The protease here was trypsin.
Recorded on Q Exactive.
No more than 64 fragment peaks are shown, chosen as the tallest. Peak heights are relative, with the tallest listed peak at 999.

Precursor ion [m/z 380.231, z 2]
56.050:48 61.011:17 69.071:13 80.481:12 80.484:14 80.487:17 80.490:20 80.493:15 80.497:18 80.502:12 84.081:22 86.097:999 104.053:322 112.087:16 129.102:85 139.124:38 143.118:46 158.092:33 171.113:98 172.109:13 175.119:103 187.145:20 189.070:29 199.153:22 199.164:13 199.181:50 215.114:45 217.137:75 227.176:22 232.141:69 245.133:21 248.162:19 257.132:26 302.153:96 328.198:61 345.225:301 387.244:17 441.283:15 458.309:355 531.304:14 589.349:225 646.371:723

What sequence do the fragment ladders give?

Precursor record: m/z 380.231 | charge 2+ | neutral mass 758.447 Da.

y series from the C-terminal end, starting value H2O + H+ (19.018):
y1 175.119: +156.101 = R
y2 232.141: +57.022 = G
y3 345.225: +113.084 = L/I
y4 458.309: +113.084 = L/I
y5 589.349: +131.040 = M
y6 646.371: +57.022 = G
Mass difference, last y ion to MH+: 113.08 = L/I

b series, reading in from the N-terminus, initial value a proton (1.007):
b2 171.113: +170.106 = a gap that fits A + V, or G + L/I (order open)
b3 302.153: +131.040 = M

Assigned peptide LGMILGR, theoretical mass 758.447 Da. The masses do not tell L from I, so that choice is not read from the ladders.

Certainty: 0.99
Fragment annotation:
imm. L/I	86.097
imm. M	104.053
imm. R-NH3	112.087
a2	143.118
y1-NH3	158.092
b2	171.113
y1	175.119
internal-GM	189.070
internal-IL-CO	199.181
y2-NH3	215.114
internal-MI-CO	217.137
internal-IL	227.176
y2	232.141
internal-MI	245.133
b3	302.153
y3-NH3	328.198
y3	345.225
y4-NH3	441.283
y4	458.309
y5	589.349
y6	646.371